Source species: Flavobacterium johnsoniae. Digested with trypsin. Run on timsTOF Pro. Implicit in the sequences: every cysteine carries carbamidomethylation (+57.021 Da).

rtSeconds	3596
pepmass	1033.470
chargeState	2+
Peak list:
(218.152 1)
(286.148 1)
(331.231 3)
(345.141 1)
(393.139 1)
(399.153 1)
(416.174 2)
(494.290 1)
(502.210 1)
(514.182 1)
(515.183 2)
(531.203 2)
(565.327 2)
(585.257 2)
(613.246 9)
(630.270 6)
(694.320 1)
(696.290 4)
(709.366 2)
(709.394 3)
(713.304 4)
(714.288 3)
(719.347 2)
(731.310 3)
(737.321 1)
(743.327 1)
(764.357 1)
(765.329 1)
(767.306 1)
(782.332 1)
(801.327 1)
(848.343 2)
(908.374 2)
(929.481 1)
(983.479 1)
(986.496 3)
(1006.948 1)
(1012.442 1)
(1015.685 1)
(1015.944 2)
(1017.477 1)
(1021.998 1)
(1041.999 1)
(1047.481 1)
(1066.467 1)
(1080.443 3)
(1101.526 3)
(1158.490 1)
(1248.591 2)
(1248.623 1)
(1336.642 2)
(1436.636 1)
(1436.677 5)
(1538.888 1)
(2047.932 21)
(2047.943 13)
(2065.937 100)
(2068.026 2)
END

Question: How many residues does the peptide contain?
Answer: The peptide has 20 residues.

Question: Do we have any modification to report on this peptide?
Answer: No modifications to list.

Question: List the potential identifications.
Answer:
* QTDADVTSFDGGYGSAYLAK (confident)

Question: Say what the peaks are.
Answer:
218.152: y2
331.231: y3
345.141: b3
393.139: int. DGGY
399.153: b4-NH3
416.174: b4
494.290: y4
514.182: b5-NH3
531.203: b5
565.327: y5
613.246: b6-NH3
630.270: b6
709.394: y7
713.304: b7-H2O
714.288: b7-NH3
731.310: b7
801.327: b8-NH3
929.481: y9
986.496: y10
1080.443: b10
1101.526: y11
1248.591: y12
1436.677: y14
2065.937: precursor

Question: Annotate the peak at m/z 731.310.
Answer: mz=731.310; ion=b7; description=the first 7 residues (QTDADVT), charge 1+

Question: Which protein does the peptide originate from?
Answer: 1,4-dihydroxy-2-naphthoyl-CoA synthase (menB, A0A1M5V0Q3), residues 146 to 165.

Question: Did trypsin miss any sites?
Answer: No.